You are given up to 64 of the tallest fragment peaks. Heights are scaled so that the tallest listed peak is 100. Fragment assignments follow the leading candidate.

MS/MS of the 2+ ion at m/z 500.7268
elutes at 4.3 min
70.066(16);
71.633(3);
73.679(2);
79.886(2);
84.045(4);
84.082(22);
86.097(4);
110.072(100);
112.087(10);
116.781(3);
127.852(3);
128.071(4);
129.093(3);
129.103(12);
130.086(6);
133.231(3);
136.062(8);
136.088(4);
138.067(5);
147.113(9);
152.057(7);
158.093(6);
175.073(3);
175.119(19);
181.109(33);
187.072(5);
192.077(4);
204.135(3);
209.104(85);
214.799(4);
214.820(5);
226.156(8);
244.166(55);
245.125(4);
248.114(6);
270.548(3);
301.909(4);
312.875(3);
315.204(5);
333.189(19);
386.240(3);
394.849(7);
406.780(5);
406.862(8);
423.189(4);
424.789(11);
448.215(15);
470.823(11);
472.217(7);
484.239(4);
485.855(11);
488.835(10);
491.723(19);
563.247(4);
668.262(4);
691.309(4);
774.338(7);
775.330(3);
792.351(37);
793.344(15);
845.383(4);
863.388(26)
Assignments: 175.119 [y1] | 333.189 [y3] | 448.215 [y4] | 563.247 [y5] | 691.309 [y6] | 792.351 [y7] | 863.388 [y8] | 209.104 [b2] | 668.262 [b6] | 158.093 [y1-NH3] | 245.125 [y2-NH3] | 774.338 [y7-H2O] | 775.330 [y7-NH3] | 845.383 [y8-H2O] | 423.189 [y8-H2O²⁺] | 181.109 [a2] | 491.723 [parent-H2O²⁺] | 187.072 [int. DA] | 84.045 [immonium Q-NH3] | 110.072 [immonium H] | 112.087 [immonium R-NH3]
Potential peptides:
- HATQDDASR [confident, 99%]
PTMs: none | Theoretical neutral mass: 999.4370 Da | Error: +2.1 ppm | Intensity explained: 57% | Cleavages seen: 7 of 8 | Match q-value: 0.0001 | Protein: EMILIN-2 (EMILIN2, Q9BXX0) | Taxon: Homo sapiens | Order not fixed by the main ion series: A7-S8

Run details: The sample was prepared from Homo sapiens. Sample conditions: time: 7 h; method: label-free. The digesting enzyme was trypsin. Method used for fragmentation: HCD.